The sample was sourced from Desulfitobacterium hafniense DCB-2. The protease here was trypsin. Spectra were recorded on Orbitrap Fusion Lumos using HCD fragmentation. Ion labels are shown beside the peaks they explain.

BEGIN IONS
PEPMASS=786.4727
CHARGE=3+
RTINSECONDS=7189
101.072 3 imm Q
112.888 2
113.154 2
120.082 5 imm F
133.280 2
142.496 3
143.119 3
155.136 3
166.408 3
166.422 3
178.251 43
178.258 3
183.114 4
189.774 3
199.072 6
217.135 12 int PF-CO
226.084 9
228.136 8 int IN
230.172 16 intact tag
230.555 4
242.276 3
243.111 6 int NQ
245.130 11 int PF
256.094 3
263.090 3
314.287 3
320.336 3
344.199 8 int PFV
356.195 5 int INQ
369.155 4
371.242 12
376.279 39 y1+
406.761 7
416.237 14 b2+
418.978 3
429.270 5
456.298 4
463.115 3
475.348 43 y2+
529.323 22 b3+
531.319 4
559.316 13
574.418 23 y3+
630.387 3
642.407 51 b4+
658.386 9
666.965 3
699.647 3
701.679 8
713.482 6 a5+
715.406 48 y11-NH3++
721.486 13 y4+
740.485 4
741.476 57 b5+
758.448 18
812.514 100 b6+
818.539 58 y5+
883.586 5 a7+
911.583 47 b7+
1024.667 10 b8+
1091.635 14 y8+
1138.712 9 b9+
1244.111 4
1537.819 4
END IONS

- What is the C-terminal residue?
  Lysine, symbol K.

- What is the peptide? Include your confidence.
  {"[TMT6plex]-GEILVAVINQGSEPFVVK[TMT6plex]": "almost certain"}

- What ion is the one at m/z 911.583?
  m/z 911.583 = b7+; the first 7 residues (GEILVAV), charge 1+.